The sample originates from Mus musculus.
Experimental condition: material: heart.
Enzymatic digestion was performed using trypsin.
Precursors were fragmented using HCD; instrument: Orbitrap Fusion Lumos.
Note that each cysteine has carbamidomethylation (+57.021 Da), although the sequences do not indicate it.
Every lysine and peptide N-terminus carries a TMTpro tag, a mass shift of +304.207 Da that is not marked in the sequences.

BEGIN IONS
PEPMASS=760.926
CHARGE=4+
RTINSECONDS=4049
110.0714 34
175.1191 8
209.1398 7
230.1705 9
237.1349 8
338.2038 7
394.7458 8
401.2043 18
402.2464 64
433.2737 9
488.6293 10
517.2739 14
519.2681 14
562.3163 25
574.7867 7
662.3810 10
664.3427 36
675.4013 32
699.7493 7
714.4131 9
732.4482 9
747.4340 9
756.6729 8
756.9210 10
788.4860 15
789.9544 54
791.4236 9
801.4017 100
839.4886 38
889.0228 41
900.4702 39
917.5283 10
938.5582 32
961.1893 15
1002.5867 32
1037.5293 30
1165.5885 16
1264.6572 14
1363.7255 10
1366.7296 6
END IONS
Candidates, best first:
  QEILENKDVVVQHVHFDGLGR (near certain, 99%)
PTMs: only the fixed ones; Molecular formula: C123[13C]14H220N34[15N]4O39; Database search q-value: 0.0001; Protein: Sorting and assembly machinery component 50 homolog (Samm50, Q8BGH2); Taxon: Mus musculus; Measured neutral mass: 3039.675 Da; Order taken from the database: N6-D8, G18-G20
Fragment annotation: y7+ 801.40; y4+ 402.25; b8++ 789.95; b10++ 889.02; y8+ 900.47; b9++ 839.49; y6+ 664.34; H immonium 110.07; b12++ 1002.59; b3+ 675.40; b11++ 938.56; y9+ 1037.53; b2+ 562.32; y7++ 401.20; y10+ 1165.59; b4+ 788.49; y5+ 517.27; y9++ 519.27; y11+ 1264.66; int NKD 662.38; b5+ 917.53; precursor-NH3++++ iso1 756.92; y12+ 1363.73; int ENKD 791.42; b13+++ 714.41; b1+ 433.27; b14+++ 747.43; y1+ 175.12; int HV 237.13; precursor-NH3++++ 756.67; y10-NH3++ 574.79; int HV-CO 209.14